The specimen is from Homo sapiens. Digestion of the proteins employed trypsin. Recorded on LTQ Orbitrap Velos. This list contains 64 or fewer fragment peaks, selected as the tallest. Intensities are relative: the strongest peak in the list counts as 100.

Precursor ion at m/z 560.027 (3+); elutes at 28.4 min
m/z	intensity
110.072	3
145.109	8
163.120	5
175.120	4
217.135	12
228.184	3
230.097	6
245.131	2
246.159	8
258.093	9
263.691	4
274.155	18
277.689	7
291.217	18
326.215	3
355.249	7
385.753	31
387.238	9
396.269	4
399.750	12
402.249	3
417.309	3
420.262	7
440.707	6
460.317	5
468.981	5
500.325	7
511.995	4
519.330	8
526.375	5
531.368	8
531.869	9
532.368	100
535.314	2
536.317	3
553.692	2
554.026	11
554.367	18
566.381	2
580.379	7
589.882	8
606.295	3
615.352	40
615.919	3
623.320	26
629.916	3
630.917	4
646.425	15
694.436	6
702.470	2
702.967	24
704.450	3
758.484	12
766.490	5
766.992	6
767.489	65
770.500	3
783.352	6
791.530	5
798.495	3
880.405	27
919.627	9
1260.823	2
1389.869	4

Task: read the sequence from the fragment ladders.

Precursor at m/z 560.027 and 3+, hence neutral mass 1677.059 Da.

Stepping through the y ions from the C-terminus, beginning from water plus a proton (19.018):
y1 291.217: +272.199 = K(+144.10)
y2 420.262: +129.045 = E
y3 519.330: +99.068 = V
y4 791.530: +272.200 = K(+144.10)
What remains between the final y ion and the whole peptide (MH+)? 886.54 = residues left unassigned

The b series goes from the N-terminus, and its starting value is a proton (1.007):
b1 274.155: +273.148 = E with the terminal +144.10
b2 387.238: +113.083 = L/I
b3 500.325: +113.087 = L/I
b4 615.352: +115.027 = D

Between the cleavages of b 615.352 and y 791.530, by the precursor mass: 272.19 = K(+144.10)

The assignment is [iTRAQ4plex]-EILDK[iTRAQ4plex]K[iTRAQ4plex]VEK[iTRAQ4plex], and calculation gives its mass as 1677.052 Da. The masses do not tell L from I, so that choice is not read from the ladders.

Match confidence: 0.99
Peak assignments: [(291.217, "y1"), (420.262, "y2"), (519.330, "y3"), (791.530, "y4"), (396.269, "y4^2"), (532.368, "y5^2"), (589.882, "y6^2"), (646.425, "y7^2"), (702.967, "y8^2"), (468.981, "y8^3"), (274.155, "b1"), (387.238, "b2"), (500.325, "b3"), (615.352, "b4"), (580.379, "b6^2"), (629.916, "b7^2"), (694.436, "b8^2"), (402.249, "y2-H2O"), (246.159, "a1"), (554.026, "precursor-H2O^3"), (145.109, "cleaved tag")]